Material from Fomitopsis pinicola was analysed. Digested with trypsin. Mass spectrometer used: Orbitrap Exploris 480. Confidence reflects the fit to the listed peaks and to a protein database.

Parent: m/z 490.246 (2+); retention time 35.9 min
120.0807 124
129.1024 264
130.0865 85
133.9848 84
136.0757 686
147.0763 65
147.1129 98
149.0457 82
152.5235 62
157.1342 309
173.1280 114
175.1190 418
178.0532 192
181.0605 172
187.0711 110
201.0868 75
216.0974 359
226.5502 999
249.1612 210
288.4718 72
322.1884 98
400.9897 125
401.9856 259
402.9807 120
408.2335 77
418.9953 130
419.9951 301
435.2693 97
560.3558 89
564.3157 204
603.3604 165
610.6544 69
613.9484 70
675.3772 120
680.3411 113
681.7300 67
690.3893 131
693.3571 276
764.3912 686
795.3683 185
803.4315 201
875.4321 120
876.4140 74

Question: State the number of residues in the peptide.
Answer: 8 residues in total.

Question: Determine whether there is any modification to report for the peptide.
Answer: No reportable modification.

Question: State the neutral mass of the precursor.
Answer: Mass (neutral) 978.477 Da, computed as (m/z − 1.00728) × 2.

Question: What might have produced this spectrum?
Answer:
- SQAEELFR (prob. 99%)

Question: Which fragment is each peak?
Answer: 120.08 Imm-F, 175.12 y1, 216.10 b2, 322.19 y2, 435.27 y3, 564.32 y4, 693.36 y5, 764.39 y6, 875.43 y7-NH3

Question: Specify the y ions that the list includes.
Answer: y1, y2, y3, y4, y5 and y6.